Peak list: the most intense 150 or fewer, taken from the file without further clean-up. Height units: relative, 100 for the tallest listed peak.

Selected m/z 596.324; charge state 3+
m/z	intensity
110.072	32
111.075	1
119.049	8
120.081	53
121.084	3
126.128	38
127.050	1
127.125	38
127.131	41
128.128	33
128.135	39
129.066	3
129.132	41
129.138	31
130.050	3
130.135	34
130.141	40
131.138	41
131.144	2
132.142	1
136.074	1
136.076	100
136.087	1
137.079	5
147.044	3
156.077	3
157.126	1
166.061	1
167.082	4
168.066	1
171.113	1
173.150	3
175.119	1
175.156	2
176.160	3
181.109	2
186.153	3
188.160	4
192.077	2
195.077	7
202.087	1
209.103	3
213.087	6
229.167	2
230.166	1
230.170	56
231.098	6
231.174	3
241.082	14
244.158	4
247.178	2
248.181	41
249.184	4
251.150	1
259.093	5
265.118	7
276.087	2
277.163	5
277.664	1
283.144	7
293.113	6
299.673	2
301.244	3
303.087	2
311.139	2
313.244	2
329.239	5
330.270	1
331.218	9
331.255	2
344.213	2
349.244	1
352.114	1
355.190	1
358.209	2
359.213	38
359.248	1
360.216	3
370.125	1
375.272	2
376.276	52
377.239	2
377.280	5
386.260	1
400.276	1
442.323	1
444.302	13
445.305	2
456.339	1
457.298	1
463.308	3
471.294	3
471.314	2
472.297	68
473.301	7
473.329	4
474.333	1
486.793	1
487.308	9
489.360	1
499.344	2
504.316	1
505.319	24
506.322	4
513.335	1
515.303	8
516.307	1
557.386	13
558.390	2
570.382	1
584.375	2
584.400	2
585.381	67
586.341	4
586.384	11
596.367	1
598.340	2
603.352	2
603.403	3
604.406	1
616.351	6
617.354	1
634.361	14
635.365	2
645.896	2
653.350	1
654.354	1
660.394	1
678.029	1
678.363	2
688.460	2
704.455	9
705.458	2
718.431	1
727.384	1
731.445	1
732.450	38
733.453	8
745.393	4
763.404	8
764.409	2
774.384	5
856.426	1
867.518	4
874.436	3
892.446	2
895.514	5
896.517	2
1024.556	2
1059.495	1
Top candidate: [TMT6plex]-ELIFYEEEEK[TMT6plex]
Confidence in the match: 99%
Molecular formula: C77[13C]8H129N13[15N]2O26 | Monoisotopic mass: 1785.9442 Da | Explained intensity: 80% | Backbone bonds with an ion: 9 of 9 | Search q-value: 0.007 | Source protein: Tubulin-specific chaperone A (PF3D7_0109400, Q8I250) | Residues: 24-33 | Observed mass: 1785.950 Da | Order not fixed by the main ion series: none
Interpreted peaks:
m/z 120.081: imm. F
m/z 121.084: imm. F 13C
m/z 126.128: reporter ion
m/z 127.125: reporter ion
m/z 127.131: reporter ion
m/z 128.128: reporter ion
m/z 128.135: reporter ion
m/z 129.132: reporter ion
m/z 129.138: reporter ion
m/z 130.135: reporter ion
m/z 130.141: reporter ion
m/z 131.138: reporter ion
m/z 131.144: reporter ion
m/z 132.142: reporter ion 13C
m/z 136.076: imm. Y
m/z 137.079: imm. Y 13C
m/z 230.170: whole tag
m/z 231.098: EE-CO internal
m/z 231.174: whole tag 13C
m/z 241.082: EE-H2O internal
m/z 244.158: y2-H2O^2+
m/z 259.093: EE internal
m/z 265.118: YE-CO internal
m/z 283.144: FY-CO internal
m/z 293.113: YE internal
m/z 311.139: FY internal
m/z 331.218: a1
m/z 359.213: b1
m/z 359.248: y1-NH3
m/z 360.216: b1 13C
m/z 376.276: y1
m/z 377.280: y1 13C
m/z 444.302: a2
m/z 445.305: a2 13C
m/z 472.297: b2
m/z 473.301: b2 13C
m/z 487.308: y2-H2O
m/z 505.319: y2
m/z 506.322: y2 13C
m/z 557.386: a3
m/z 558.390: a3 13C
m/z 585.381: b3
m/z 586.384: b3 13C
m/z 616.351: y3-H2O
m/z 617.354: y3-H2O 13C
m/z 634.361: y3
m/z 635.365: y3 13C
m/z 704.455: a4
m/z 705.458: a4 13C
m/z 732.450: b4
m/z 733.453: b4 13C
m/z 745.393: y4-H2O
m/z 763.404: y4
m/z 764.409: y4 13C
m/z 867.518: a5
m/z 874.436: y5-H2O
m/z 892.446: y5
m/z 895.514: b5
m/z 896.517: b5 13C
m/z 1024.556: b6

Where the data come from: The sample was taken from Plasmodium falciparum. Sample details: run type: fraction series; material: live cells; treatment: SC83288 dose series and vehicle (DMSO); thermal challenge temperature: 37 °C; TMT channels: 10-point SC83288 concentration range and DMSO; fraction: 8. The protein sample was treated with trypsin for digestion. Mass spectrometer: Q Exactive. Fragmentation method: HCD.